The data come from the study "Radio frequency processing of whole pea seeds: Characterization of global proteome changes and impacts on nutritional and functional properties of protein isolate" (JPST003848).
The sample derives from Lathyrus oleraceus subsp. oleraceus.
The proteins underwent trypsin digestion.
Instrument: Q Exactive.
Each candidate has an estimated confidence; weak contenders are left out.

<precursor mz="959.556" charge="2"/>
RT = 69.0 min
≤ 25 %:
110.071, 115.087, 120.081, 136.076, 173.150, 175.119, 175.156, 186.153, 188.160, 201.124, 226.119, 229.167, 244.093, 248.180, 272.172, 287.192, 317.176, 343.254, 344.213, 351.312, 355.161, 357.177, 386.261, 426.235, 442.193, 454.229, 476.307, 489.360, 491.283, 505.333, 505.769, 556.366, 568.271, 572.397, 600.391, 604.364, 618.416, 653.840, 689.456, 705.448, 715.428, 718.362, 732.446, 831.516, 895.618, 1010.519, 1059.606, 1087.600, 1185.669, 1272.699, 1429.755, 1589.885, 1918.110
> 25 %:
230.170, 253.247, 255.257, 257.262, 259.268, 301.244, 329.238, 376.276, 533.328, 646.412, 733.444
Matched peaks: 376.276 y(1) | 489.360 y(2) | 732.446 y(4) | 831.516 y(5) | 1185.669 y(8) | 1272.699 y(9) | 1589.885 y(12) | 329.238 b(1) | 476.307 b(2) | 533.328 b(3) | 646.412 b(4) | 733.444 b(5) | 1087.600 b(8) | 1429.755 b(11) | 600.391 y(3)-H2O | 715.428 b(5)-H2O | 301.244 a(1) | 505.333 a(3) | 618.416 a(4) | 705.448 a(5) | 1059.606 a(8) | 1918.110 prec | 355.161 int PQE | 357.177 int QEV | 426.235 int LSPQ | 442.193 int SPQE | 454.229 int PQEV | 568.271 int PQEVN | 120.081 imm. F | 230.170 tag ion
What it could be:
#1 (tmt)-VFGLSPQEVNELK(tmt), 0.99
Modifications: a TMT 6/10/11-plex tag on the N-terminus and a TMT 6/10/11-plex tag on K13 | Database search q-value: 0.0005 | Source protein: Cupin type-1 domain-containing protein (KIW84_032049, A0A9D4XTC5) | Organism: Pisum sativum | Neutral mass: 1917.097 Da | Specificity: one end was not made by the enzyme | Residues whose order the peaks leave open: P6-E8, N10-E11